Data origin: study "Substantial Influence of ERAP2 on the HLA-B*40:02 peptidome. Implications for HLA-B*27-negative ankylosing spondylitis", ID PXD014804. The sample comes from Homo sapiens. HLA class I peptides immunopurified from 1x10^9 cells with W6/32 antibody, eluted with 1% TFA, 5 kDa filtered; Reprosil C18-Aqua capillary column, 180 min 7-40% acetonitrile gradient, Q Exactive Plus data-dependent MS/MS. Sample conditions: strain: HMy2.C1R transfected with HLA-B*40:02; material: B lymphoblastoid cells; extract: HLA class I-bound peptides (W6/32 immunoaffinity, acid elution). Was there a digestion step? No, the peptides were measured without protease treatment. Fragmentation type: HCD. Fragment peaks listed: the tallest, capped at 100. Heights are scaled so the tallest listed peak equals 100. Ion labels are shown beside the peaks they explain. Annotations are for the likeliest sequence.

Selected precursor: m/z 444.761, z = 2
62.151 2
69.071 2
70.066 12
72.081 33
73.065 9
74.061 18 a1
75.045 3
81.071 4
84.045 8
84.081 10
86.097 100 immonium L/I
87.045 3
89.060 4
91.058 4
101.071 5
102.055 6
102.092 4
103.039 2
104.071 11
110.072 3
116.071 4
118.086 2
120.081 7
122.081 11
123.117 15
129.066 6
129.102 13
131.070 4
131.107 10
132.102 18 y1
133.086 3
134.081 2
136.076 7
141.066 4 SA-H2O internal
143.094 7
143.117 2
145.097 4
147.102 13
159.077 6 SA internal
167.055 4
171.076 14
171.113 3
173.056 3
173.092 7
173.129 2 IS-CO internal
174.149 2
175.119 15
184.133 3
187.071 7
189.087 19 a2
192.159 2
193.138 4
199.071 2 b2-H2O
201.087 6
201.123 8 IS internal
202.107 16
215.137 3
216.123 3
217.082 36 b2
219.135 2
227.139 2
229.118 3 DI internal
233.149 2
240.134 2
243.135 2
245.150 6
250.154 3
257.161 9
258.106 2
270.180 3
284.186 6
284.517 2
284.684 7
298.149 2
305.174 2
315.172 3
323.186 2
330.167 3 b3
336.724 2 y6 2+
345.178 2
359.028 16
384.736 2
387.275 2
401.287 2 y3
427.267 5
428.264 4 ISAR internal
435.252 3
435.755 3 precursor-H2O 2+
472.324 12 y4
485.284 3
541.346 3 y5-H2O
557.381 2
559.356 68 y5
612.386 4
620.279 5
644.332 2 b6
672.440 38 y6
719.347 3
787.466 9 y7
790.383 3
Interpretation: TDISARIL
Assignment confidence: 99%
Chemical formula: C38H69N11O13; Monoisotopic mass: 887.5076 Da; Backbone bonds with an ion: 7 of 7; Protein match: DNA damage-binding protein 1 (DDB1, Q16531); Order not shown by the fragments: none